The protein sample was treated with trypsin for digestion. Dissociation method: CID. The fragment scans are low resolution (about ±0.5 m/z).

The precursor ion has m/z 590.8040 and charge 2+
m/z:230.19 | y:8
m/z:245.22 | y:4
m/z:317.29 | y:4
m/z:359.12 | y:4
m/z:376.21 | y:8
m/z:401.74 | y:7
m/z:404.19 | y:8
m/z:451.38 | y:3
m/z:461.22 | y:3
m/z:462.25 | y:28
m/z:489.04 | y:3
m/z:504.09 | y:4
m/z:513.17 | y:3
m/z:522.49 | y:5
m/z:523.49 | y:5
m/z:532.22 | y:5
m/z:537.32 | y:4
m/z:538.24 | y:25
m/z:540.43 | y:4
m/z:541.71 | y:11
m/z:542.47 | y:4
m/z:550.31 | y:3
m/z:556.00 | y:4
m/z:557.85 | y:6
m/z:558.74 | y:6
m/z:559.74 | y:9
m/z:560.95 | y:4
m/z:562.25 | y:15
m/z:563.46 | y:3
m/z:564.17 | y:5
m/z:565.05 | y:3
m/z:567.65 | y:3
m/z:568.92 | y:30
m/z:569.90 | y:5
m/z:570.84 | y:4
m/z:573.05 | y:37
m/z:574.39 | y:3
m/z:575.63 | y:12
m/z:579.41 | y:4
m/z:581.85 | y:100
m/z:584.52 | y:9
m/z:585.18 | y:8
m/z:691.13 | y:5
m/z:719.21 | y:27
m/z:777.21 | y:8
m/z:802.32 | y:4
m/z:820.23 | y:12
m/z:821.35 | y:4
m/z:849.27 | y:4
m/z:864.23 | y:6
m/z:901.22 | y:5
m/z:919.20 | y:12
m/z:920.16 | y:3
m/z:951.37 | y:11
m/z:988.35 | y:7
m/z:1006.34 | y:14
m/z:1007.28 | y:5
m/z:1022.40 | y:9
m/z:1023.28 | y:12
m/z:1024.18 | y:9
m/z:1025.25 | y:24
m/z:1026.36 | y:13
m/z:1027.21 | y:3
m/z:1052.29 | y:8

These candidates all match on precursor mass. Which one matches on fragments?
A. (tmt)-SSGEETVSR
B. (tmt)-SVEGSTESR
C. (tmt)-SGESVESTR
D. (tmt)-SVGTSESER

The peptide is (tmt)-SSGEETVSR (A). How many b and y ions does each candidate match? 10 for A, 5 for B, 4 for C and 4 for D.

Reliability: confident
Fragment annotation: 581.85 (prec-H2O^2+), 462.25 (y4), 719.21 (b5), 1006.34 (b8), 919.20 (b7), 820.23 (b6), 376.21 (a2), 777.21 (y7), 404.19 (b2), 988.35 (b8-H2O), 864.23 (y8), 901.22 (b7-H2O), 1007.28 (b8 M+1), 802.32 (b6-H2O), 821.35 (b6 M+1), 461.22 (b3), 920.16 (b7 M+1)